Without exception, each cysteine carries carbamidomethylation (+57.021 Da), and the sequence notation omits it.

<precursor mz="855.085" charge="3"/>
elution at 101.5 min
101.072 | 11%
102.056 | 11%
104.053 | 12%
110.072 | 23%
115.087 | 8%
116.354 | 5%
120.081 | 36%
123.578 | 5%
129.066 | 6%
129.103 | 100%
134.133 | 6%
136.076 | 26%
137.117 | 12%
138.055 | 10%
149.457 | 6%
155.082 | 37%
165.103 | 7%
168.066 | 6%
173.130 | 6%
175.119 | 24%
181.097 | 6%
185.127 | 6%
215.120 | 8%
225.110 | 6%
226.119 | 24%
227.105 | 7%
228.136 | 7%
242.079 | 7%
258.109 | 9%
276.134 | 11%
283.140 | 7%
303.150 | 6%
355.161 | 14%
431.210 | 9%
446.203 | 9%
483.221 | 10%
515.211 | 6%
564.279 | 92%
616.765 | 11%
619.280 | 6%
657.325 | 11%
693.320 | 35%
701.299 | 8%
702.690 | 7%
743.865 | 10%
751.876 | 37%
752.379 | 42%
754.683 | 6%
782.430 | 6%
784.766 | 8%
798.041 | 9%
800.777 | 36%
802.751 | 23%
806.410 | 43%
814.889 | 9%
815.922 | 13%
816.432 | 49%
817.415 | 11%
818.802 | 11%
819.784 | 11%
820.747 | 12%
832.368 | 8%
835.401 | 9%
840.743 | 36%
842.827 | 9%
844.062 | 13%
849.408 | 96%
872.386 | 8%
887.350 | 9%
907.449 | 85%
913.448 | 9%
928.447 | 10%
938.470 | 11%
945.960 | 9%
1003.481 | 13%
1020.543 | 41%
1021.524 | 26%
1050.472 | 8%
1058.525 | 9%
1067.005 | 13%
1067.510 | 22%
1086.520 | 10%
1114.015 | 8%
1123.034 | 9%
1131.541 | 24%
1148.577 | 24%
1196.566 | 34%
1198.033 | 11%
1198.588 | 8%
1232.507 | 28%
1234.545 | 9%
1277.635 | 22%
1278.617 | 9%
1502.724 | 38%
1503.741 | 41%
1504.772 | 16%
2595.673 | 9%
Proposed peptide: [Carbamyl]-KMQQENMKPQEQLTLEPYER
How sure: 98%
Lower-ranked matches: none close
Modifications: carbamylation on the N-terminus
Elemental formula: C108H175N31O37S2
Calculated monoisotopic mass: 2562.2207 Da
Explained intensity: 45%
Bonds covered: 14 of 19
Protein: rRNA 2'-O-methyltransferase fibrillarin (FBL, P22087)
Residues: 285-304
Species: Homo sapiens
Stretches of unproven order: Q4-E5, N6-M7, P9-Q10, P17-E19
Fragment annotation: 101.072 (Q immonium); 102.056 (E immonium); 104.053 (M immonium); 136.076 (Y immonium); 175.119 (y1); 225.110 (y3-H2O^2+); 303.150 (b2); 355.161 (internal-PQE); 431.210 (b3); 483.221 (internal-PQEQ); 564.279 (y4); 693.320 (y5); 751.876 (y12^2+); 752.379 (y12^2+ isotope); 798.041 (y19^3+); 806.410 (y6); 815.922 (y13^2+); 849.408 (prec-NH3^3+); 907.449 (y7); 938.470 (y15^2+); 1020.543 (y8); 1058.525 (y17-NH3^2+); 1067.005 (y17^2+); 1067.510 (y17^2+ isotope); 1148.577 (y9); 1196.566 (y19^2+); 1277.635 (y10); 1502.724 (y12)

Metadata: Taxonomy: Homo sapiens. Conditions of this sample: material: cultured cells; method: SILAC triplex (light, medium, heavy), Q Exactive HCD DDA; mixed cell types: embryonic stem cells, embryonic stem cell-derived MSC, bone marrow-derived MSC; extract: chromatin-bound protein fraction; fraction: 3. The proteins had been digested by trypsin. For these spectra the fragmentation method was HCD.